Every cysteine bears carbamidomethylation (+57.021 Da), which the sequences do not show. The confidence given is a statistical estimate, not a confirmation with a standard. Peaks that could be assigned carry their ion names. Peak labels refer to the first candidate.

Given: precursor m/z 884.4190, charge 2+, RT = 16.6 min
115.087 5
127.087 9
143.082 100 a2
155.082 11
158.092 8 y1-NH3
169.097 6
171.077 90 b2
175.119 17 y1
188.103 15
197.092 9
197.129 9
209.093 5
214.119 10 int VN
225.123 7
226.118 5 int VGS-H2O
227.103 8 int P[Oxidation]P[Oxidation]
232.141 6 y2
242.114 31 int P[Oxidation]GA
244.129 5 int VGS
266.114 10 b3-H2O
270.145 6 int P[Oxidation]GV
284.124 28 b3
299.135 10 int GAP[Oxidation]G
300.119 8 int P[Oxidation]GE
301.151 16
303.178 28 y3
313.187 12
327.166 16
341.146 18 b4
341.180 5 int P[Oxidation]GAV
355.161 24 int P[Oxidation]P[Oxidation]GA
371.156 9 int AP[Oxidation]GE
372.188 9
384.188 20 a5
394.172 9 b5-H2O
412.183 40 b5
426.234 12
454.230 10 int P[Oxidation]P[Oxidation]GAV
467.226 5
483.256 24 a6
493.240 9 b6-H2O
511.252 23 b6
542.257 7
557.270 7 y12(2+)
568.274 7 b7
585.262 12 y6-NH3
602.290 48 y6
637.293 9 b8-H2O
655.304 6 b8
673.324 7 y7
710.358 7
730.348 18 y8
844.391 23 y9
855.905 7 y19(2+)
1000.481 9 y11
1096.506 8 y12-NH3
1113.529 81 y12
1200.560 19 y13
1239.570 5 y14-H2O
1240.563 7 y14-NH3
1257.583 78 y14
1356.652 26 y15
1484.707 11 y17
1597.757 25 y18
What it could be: {"GP[Oxidation]P[Oxidation]GAVGSP[Oxidation]GVNGAP[Oxidation]GEAGR": "75%"}
Observed mass: 1766.823 Da

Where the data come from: Sample from Homo sapiens. Human Achilles (energy storing) and anterior tibialis (positional) tendons from middle-aged and old donors were compared. Interfascicular matrix and fascicle regions were laser-captured separately for proteomics to test whether Achilles IFM is specialised and changes with ageing. Experimental condition: material: anterior tibialis tendon; extract: fascicle (laser capture). The proteins were cleaved with trypsin. MS used: Q Exactive.